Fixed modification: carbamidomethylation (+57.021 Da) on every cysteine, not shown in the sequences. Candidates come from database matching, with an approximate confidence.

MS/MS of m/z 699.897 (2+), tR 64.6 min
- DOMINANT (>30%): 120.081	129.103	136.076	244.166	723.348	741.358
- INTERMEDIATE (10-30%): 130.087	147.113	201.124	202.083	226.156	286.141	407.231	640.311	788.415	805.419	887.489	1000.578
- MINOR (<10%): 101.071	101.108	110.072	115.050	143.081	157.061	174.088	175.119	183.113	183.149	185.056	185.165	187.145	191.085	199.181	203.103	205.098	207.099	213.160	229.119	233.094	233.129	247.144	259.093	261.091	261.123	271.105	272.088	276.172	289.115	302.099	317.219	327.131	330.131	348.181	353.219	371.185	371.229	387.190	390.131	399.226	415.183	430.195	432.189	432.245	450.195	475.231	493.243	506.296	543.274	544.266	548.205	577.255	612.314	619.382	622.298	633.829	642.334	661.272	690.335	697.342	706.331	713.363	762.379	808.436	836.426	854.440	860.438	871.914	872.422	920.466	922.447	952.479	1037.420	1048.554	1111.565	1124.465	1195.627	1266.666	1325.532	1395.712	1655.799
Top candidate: IDGLIVNLEDGIK - 0.99
Modified residues: none | Cleavages seen: 8 of 12 | From protein: UvrABC system protein A (uvrA, A0A0B7GW84) | Order not shown by the fragments: I1-D2, N7-E9, G11-I12
Peak assignments: 147.113 = y1, 317.219 = y3, 432.245 = y4, 788.415 = y7, 887.489 = y8, 1000.578 = y9, 229.119 = b2, 286.141 = b3, 399.226 = b4, 129.103 = y1-H2O, 130.087 = y1-NH3, 543.274 = y5-H2O, 544.266 = y5-NH3, 201.124 = a2, 371.229 = a4, 101.108 = Imm-K
Looks chimeric with: KYGGSFTISNSMEEAFKDADIVYPK [z=4] - 244.166 = y2, 407.231 = y3, 493.243 = b5, 506.296 = y4, 619.382 = y5, 640.311 = b6, 741.358 = b7, 854.440 = b8, 1395.712 = y12, 1655.799 = y14

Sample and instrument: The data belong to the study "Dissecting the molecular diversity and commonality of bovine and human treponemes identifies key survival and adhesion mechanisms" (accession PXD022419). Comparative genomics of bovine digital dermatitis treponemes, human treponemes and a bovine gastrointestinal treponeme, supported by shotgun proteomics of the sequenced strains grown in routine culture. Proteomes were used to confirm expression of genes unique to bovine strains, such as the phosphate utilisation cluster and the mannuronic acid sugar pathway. Sample conditions: material: cell pellet. Cleavage enzyme: trypsin. Analysis was carried out on Q Exactive.